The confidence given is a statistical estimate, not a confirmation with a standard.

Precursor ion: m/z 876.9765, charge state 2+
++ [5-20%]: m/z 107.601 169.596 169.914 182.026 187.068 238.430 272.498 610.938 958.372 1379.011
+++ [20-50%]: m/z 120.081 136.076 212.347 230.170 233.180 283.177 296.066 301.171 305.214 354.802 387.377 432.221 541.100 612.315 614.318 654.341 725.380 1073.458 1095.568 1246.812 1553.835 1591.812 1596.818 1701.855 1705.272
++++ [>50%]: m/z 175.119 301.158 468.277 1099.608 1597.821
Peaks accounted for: 136.08 -> imm. Y, 175.12 -> y1, 305.21 -> whole tag, 432.22 -> y3, 468.28 -> b1, 654.34 -> b3, 725.38 -> b4, 1095.57 -> b7, 1099.61 -> y9
Sequence: (tmtpro)-YADALQEIIQER 0.99
Mods: a TMTpro tag on the N-terminus | Monoisotopic mass: 1751.9379 Da | Intensity explained: 34% | Protein match: Sulfide:quinone oxidoreductase, mitochondrial (SQOR, Q9Y6N5) | Position in protein: 242-253 | Species: Homo sapiens | Order taken from the database: A2-D3, L5-E7, Q10-E11

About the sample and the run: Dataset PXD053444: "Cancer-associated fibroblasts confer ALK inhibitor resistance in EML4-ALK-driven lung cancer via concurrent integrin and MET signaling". The sample is from Homo sapiens. Cleavage enzyme: trypsin. Fragmentation: HCD; instrument: Q Exactive.